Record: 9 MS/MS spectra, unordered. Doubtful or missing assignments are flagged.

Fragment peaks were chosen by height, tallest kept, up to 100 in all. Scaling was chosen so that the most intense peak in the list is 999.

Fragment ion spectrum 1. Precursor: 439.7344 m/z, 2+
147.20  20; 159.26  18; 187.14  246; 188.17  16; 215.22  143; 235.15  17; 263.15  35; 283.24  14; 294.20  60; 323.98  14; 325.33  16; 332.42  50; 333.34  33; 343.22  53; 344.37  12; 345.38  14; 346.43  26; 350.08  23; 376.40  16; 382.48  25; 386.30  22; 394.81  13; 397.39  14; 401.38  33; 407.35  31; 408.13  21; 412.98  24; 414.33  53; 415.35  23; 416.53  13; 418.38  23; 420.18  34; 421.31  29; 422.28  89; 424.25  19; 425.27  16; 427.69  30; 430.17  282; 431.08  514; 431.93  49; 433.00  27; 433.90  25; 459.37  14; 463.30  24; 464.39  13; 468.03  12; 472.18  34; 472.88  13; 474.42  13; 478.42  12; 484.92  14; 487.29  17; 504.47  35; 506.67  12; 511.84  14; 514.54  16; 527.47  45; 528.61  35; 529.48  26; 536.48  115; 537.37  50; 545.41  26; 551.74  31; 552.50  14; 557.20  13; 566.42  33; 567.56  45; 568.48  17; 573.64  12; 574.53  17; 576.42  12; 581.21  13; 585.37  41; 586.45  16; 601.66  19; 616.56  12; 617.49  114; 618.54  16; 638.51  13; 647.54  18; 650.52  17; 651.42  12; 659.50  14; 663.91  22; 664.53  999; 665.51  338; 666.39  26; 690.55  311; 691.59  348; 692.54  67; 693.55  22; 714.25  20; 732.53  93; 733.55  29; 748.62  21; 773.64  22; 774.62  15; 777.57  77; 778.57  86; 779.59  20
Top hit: DVQEIFK
Confidence: high
Also possible: n/a
Modifications: none
Explained intensity: 48%
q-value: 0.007
Observed mass: 877.454 Da
Annotation: {"147.20": "y1", "187.14": "a2", "215.22": "b2", "294.20": "y2", "343.22": "b3", "407.35": "y3", "431.08": "prec-H2O 2+", "472.18": "b4", "536.48": "y4", "537.37": "y4 isotope", "585.37": "b5", "586.45": "b5 isotope", "664.53": "y5", "665.51": "y5 isotope", "732.53": "b6", "733.55": "b6 isotope"}

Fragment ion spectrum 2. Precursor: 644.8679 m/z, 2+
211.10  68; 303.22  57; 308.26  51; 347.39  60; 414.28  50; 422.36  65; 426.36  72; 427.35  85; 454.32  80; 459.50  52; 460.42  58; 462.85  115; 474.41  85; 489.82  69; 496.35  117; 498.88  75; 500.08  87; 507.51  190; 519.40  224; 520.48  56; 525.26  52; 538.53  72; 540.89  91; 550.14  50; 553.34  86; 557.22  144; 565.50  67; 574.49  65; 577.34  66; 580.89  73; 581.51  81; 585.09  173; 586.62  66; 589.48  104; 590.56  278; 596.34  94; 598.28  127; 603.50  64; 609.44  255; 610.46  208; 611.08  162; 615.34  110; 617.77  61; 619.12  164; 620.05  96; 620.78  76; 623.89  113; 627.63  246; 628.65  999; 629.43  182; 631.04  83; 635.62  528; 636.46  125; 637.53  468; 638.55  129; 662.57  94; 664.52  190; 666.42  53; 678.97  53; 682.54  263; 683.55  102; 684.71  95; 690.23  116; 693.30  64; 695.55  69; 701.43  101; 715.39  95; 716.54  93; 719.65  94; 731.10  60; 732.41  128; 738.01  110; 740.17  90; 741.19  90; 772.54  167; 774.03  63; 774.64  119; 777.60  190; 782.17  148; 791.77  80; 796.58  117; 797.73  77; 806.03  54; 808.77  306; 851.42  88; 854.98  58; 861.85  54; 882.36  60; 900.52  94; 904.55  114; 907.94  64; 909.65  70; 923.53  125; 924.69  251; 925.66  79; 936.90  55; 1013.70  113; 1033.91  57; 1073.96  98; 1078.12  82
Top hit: no reliable match
Observed mass: 1287.721 Da

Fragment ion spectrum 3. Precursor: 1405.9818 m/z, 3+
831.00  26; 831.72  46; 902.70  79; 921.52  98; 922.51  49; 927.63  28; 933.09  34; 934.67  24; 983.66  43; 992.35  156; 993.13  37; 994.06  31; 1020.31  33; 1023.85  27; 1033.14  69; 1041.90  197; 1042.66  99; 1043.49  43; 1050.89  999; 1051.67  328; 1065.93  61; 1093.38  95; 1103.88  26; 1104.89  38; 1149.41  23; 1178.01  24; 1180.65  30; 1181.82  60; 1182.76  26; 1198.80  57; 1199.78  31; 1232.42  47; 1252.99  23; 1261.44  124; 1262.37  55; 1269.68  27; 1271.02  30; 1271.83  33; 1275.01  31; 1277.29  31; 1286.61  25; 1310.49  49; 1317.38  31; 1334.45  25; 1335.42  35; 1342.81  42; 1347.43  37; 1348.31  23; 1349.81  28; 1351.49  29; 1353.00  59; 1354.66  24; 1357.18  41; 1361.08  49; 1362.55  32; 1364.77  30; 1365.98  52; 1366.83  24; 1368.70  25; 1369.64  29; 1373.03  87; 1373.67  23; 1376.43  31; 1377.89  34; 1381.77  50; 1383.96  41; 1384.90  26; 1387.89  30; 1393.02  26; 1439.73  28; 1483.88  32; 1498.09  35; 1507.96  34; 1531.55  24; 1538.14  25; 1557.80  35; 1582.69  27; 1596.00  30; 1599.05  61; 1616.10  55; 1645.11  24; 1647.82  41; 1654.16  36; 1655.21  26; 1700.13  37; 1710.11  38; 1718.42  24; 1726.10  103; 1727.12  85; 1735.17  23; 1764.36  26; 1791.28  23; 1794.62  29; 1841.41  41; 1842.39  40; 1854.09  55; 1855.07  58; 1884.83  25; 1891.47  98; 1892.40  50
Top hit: no peptide assigned
Observed mass: 4214.924 Da

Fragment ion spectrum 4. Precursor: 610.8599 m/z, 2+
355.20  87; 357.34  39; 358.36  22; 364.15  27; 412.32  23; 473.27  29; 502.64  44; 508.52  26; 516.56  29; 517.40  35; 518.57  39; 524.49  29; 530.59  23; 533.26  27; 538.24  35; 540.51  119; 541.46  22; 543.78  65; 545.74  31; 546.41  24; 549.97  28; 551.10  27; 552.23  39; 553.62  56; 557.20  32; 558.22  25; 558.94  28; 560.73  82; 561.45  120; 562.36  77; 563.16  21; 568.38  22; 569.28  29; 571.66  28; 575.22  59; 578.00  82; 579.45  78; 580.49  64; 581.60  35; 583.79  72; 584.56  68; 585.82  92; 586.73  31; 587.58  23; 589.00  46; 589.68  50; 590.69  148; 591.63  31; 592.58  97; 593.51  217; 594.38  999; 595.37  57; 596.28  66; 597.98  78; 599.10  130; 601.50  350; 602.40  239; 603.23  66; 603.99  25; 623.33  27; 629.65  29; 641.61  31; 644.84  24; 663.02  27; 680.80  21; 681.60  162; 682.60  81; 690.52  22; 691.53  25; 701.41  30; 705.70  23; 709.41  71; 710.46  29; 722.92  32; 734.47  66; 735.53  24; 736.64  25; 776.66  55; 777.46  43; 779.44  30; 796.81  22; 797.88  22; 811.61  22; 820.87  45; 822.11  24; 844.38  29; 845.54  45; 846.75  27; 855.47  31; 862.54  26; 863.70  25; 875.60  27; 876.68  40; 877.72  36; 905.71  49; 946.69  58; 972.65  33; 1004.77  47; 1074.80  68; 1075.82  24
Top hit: none found
Observed mass: 1219.705 Da

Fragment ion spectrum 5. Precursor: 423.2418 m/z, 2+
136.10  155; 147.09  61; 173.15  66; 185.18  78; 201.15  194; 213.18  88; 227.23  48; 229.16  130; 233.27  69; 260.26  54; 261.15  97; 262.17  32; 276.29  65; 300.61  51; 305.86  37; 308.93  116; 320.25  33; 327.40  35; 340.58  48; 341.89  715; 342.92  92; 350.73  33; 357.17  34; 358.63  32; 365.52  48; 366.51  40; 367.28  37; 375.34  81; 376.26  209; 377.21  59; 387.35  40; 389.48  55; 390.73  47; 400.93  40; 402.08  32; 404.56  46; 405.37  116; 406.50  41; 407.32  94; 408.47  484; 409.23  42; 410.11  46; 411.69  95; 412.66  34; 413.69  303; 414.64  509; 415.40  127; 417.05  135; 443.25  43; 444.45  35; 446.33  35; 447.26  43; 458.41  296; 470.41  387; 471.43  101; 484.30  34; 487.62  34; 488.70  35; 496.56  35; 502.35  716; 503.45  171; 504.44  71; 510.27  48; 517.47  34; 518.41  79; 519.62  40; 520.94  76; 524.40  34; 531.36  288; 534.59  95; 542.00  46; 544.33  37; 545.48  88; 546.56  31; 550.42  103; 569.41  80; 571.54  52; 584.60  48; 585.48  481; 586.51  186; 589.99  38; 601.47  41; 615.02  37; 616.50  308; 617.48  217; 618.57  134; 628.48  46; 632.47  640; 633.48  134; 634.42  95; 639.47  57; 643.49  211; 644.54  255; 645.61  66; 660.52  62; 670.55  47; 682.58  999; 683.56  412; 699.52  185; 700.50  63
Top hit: YPDPLIK
Confidence: low
Also possible: n/a
Observed mass: 844.469 Da
Annotation: {"233.27": "a2", "260.26": "y2", "261.15": "b2", "341.89": "y6 2+", "376.26": "b3", "377.21": "b3 isotope", "414.64": "prec-H2O 2+", "470.41": "y4", "471.43": "y4 isotope", "585.48": "y5", "586.51": "y5 isotope", "682.58": "y6", "683.56": "y6 isotope", "699.52": "b6", "700.50": "b6 isotope"}

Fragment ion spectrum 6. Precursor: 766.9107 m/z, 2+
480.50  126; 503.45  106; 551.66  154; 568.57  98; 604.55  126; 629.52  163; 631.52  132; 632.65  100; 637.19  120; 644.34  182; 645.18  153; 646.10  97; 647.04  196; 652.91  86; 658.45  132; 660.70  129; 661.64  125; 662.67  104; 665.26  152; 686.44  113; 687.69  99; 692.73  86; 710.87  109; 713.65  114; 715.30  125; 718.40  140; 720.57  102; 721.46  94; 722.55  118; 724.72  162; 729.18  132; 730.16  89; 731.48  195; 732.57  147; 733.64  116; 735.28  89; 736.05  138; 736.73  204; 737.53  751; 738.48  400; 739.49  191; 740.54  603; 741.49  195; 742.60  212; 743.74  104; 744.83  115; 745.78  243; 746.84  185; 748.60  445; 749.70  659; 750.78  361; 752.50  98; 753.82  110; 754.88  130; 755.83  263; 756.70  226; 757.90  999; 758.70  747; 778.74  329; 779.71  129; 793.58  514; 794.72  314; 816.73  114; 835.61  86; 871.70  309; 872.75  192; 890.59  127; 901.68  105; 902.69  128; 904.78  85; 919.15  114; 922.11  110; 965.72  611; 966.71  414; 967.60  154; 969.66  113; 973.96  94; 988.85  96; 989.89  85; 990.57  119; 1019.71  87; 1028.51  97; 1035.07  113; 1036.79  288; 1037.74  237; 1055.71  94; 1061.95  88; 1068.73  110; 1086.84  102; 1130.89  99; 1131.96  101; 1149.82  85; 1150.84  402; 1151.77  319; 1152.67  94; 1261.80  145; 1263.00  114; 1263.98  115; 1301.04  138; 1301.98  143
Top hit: no confident match
Observed mass: 1531.807 Da

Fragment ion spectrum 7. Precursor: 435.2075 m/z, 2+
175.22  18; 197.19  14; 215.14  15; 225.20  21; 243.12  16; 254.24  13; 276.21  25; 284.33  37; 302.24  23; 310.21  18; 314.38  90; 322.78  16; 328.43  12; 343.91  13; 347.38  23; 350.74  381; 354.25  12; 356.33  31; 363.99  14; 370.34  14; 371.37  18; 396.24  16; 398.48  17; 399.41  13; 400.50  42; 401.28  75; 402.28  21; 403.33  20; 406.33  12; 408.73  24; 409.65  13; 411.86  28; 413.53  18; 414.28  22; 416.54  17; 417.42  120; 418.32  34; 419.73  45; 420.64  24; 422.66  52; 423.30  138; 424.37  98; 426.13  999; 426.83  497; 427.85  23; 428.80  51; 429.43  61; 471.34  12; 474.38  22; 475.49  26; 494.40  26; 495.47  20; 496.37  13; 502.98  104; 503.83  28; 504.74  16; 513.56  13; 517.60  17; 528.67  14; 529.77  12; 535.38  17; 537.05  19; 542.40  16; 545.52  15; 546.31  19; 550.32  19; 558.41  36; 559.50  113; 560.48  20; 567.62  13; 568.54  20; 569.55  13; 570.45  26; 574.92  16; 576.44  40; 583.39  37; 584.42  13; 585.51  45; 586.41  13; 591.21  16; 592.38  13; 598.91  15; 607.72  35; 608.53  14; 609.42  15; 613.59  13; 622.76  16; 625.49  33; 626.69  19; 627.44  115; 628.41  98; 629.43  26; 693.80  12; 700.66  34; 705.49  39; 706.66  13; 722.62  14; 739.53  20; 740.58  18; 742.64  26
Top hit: ELGFM[+15.9949]EK
Confidence: low
Also possible: n/a
Observed mass: 868.400 Da
Annotation: {"225.20": "b2-H2O", "276.21": "y2", "314.38": "y5 2+", "423.30": "y3", "426.13": "prec-H2O 2+", "627.44": "y5"}

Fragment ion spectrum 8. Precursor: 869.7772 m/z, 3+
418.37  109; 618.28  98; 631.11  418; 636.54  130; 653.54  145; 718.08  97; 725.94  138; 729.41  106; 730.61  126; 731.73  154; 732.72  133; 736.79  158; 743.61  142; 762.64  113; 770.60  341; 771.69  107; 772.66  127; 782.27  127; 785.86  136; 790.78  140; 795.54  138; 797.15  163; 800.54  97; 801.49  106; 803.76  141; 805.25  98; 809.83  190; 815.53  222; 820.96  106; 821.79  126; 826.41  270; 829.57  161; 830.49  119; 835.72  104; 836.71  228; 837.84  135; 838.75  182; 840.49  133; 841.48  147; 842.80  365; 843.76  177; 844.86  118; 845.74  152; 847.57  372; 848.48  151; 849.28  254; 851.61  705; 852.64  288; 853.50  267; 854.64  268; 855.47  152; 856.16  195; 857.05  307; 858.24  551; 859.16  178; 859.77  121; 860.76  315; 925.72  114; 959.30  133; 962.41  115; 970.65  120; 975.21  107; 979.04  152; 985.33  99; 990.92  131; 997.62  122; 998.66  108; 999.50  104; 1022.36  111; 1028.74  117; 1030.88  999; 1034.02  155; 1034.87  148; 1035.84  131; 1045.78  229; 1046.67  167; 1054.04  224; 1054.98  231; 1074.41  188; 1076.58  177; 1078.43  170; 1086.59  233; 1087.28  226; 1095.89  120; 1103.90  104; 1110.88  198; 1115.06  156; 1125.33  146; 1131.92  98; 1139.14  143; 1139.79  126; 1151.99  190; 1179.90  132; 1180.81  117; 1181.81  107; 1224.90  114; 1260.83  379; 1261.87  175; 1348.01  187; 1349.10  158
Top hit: VVYVSPPQPPSPVPESAEETVSPSK
Confidence: moderate
Also possible: n/a
Observed mass: 2606.310 Da
Annotation: {"418.37": "y4", "618.28": "y6", "631.11": "y12 2+", "772.66": "y15 2+", "820.96": "y16 2+", "1030.88": "y20 2+", "1139.14": "b22 2+", "1260.83": "y12", "1261.87": "y12 isotope"}

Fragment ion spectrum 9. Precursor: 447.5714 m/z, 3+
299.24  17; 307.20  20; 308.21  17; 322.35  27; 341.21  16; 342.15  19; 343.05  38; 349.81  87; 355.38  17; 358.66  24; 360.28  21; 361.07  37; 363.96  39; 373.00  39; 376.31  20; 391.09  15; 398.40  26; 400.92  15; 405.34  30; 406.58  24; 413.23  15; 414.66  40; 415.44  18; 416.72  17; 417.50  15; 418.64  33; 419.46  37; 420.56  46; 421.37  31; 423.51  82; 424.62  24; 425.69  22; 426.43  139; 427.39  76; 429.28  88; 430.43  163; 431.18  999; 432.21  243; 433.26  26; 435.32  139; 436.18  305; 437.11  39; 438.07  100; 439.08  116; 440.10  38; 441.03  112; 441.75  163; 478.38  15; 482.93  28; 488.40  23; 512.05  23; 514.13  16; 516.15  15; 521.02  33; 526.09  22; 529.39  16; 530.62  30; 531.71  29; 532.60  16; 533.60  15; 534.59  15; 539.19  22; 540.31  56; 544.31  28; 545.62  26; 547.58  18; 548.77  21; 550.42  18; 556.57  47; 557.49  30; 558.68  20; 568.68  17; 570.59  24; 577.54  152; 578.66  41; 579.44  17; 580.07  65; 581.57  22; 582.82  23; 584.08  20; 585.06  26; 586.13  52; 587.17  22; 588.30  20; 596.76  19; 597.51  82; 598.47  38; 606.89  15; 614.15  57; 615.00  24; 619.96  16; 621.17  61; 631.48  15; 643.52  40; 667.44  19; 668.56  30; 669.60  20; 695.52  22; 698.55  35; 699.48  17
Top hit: KKSDALTM[+15.9949]QFR
Confidence: very low
Also possible: n/a
Observed mass: 1339.692 Da
Annotation: {"349.81": "y5 2+", "431.18": "a4"}

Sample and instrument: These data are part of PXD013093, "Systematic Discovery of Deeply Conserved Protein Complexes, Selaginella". Sample origin: Selaginella moellendorffii. Co-fractionation mass spectrometry of a native protein extract from the spike moss Selaginella moellendorffii to discover conserved protein complexes. One extract from green tissue was separated by size exclusion chromatography and by a triple-column ion exchange series, and each fraction was analysed by LC-MS/MS. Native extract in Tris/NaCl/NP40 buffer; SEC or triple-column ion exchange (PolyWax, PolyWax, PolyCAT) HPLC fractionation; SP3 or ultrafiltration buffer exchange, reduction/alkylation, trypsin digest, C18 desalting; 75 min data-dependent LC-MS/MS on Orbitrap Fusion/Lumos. Peptides were produced with trypsin as the protease. These spectra were measured on Orbitrap Fusion Lumos. Fragment masses are of low resolution, good to about 0.5 m/z.